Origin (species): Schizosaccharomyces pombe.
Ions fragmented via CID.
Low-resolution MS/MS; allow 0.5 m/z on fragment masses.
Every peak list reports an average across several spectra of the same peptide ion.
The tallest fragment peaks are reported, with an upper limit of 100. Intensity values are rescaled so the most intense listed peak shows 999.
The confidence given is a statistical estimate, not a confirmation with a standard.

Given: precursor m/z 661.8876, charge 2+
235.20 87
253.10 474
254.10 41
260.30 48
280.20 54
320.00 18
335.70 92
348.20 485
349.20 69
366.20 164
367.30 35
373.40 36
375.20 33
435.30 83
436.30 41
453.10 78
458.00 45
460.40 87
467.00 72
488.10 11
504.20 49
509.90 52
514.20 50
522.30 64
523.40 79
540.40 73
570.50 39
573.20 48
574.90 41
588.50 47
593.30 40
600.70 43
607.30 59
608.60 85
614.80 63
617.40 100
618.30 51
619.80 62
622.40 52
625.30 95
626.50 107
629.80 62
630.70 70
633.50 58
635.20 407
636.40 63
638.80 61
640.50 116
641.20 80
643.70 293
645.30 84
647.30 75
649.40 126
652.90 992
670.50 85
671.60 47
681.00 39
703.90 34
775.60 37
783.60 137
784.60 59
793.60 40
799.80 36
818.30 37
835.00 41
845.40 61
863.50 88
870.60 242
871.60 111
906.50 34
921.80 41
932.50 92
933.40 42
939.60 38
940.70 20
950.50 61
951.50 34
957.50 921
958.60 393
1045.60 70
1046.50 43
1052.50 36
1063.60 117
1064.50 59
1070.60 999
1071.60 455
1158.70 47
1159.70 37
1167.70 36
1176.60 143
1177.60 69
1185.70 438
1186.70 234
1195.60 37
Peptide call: HDISSLPISLLK - 0.99
Formula: C60H103N15O18 | Theoretical neutral mass: 1321.7606 Da | Explained intensity: 69% | Cleavages seen: 10 of 11 | From protein: Multifunctional protein ura1 (ura1, Q09794)
Matched peaks:
235.20 b2-H2O
253.10 b2
260.30 y2
335.70 y6++
348.20 b3-H2O
366.20 b3
367.30 b3 13C
373.40 y3
435.30 b4-H2O
460.40 y4
522.30 b5-H2O
625.30 a6
652.90 precursor-H2O++
670.50 y6
671.60 y6 13C
783.60 y7
784.60 y7 13C
845.40 b8-H2O
863.50 b8
870.60 y8
871.60 y8 13C
932.50 b9-H2O
933.40 b9-H2O 13C
939.60 y9-H2O
940.70 y9-H2O 13C
950.50 b9
951.50 b9 13C
957.50 y9
958.60 y9 13C
1045.60 b10-H2O
1046.50 b10-H2O 13C
1063.60 b10
1064.50 b10 13C
1070.60 y10
1071.60 y10 13C
1158.70 b11-H2O
1159.70 b11-H2O 13C
1167.70 y11-H2O
1176.60 b11
1177.60 b11 13C
1185.70 y11
1186.70 y11 13C